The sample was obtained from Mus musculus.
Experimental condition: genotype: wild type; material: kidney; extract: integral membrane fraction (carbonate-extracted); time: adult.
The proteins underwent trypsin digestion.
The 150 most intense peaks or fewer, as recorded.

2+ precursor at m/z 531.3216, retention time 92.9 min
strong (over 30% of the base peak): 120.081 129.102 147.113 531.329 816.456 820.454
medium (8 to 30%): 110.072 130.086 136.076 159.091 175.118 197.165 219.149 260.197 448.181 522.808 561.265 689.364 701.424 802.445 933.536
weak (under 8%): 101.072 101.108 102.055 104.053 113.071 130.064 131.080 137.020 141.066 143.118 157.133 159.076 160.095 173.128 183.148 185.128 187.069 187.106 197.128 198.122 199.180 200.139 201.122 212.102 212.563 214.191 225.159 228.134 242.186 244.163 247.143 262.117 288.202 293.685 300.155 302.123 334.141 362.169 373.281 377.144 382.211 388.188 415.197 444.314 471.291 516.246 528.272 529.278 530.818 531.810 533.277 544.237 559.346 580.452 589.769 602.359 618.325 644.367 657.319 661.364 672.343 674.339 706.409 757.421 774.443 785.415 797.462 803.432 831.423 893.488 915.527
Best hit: KINFDALLK (confident, 99%)
Bonds covered: 8 of 8 | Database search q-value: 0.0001 | Protein: Bax inhibitor 1 (Tmbim6, Q9D2C7) | Protein positions: 7-15 | Species: Mus musculus | Precursor neutral mass: 1060.629 Da | Residues whose order the peaks leave open: none
Labelled peaks:
* 101.108 = a1+
* 120.081 = immonium F
* 129.102 = y1-H2O+
* 130.086 = y1-NH3+
* 147.113 = y1+
* 214.191 = a2+
* 225.159 = b2-NH3+
* 242.186 = b2+
* 260.197 = y2+
* 300.155 = internal DAL
* 334.141 = internal FDA
* 373.281 = y3+
* 377.144 = internal NFD
* 444.314 = y4+
* 448.181 = internal NFDA
* 522.808 = prec-NH3++
* 559.346 = y5+
* 618.325 = b5+
* 661.364 = a6+
* 689.364 = b6+
* 706.409 = y6+
* 785.415 = b7-NH3+
* 802.445 = b7+
* 803.432 = y7-NH3+
* 820.454 = y7+
* 915.527 = b8+
* 933.536 = y8+